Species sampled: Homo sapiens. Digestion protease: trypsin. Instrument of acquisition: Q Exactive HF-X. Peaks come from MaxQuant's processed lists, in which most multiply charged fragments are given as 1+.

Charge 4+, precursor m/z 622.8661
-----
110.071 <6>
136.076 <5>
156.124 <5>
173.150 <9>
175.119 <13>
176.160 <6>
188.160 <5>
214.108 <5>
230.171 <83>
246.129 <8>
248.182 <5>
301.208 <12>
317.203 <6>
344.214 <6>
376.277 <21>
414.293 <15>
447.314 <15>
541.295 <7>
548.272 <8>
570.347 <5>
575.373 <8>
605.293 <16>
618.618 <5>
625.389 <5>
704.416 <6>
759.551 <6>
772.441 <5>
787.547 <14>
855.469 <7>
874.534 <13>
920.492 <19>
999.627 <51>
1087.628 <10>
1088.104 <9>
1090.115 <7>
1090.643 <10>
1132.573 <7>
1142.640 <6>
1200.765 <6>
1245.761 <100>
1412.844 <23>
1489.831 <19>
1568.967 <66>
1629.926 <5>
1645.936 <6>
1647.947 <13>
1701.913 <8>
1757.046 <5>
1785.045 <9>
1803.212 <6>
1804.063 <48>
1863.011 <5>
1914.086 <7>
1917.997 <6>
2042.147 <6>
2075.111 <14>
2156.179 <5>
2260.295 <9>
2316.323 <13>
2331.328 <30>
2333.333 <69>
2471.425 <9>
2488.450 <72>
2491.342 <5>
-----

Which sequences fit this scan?
(tmt)-SLK(tmt)PDK(tmt)PDSEEQAK(tmt)
Est. probability: 99%
Alternatives: none found

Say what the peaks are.
376.277 = y1, 447.314 = y2, 575.373 = y3, 704.416 = y4, 920.492 = y6, 1132.573 = y8, 1489.831 = y9, 1701.913 = y11, 317.203 = b1, 787.547 = b3, 999.627 = b5, 1568.967 = b8, 1785.045 = b10, 1914.086 = b11, 2042.147 = b12, 759.551 = a3, 1757.046 = a10, 618.618 = parent-NH3++++, 2488.450 = parent, 570.347 = int. K(tmt)PD, 230.171 = cleaved tag

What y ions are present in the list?
y1, y2, y3, y4, y6, y8, y9 and y11.

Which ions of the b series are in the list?
b1, b3, b5, b8, b10, b11 and b12.

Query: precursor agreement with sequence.
That is an error of -0.1 ppm, since the calculated m/z is 622.8662.

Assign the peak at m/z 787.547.
m/z 787.547 represents b3, namely the first 3 residues (SLK), charge 1+.